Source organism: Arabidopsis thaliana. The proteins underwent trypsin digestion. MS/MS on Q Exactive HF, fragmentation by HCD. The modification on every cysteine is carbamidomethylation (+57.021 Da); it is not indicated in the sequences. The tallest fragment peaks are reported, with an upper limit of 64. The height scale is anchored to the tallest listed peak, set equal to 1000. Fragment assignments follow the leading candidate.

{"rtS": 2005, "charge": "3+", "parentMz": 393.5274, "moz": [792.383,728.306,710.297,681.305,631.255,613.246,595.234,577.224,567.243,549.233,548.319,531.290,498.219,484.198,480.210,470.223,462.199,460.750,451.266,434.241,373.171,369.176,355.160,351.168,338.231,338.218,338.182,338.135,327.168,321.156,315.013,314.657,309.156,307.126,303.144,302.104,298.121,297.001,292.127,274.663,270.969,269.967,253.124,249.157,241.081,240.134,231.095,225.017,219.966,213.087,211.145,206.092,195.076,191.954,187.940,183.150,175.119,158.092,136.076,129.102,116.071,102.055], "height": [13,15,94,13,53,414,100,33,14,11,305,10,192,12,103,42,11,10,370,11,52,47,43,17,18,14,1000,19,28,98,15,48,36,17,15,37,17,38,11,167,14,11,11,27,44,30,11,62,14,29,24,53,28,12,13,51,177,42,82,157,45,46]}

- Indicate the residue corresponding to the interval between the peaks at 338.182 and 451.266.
  gap=113.084; residue=leucine or isoleucine (L/I); residue mass=113.084

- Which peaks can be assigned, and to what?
  y1 +R: 175.12
y2 +Y: 338.18
y3 +L: 451.27
y4 +P: 548.32
y4++: 274.66
y6 +ED: 792.38
y7++ +K: 460.75
b5: 631.26
b6 +P: 728.31
y1-NH3: 158.09
y2-NH3: 321.16
y3-NH3: 434.24
y4-NH3: 531.29
b2-H2O: 241.08
b3-H2O: 369.18
b4-H2O: 498.22
b5-H2O: 613.25
b5-H2O++: 307.13
b6-H2O: 710.30
a1: 102.06
a2: 231.10
internal PL-CO: 183.15
internal PL: 211.15
internal DP: 213.09
internal KED-H2O: 355.16
internal KED: 373.17
internal KEDP: 470.22
imm Y: 136.08

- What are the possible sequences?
  - EEKEDPLYR: 0.99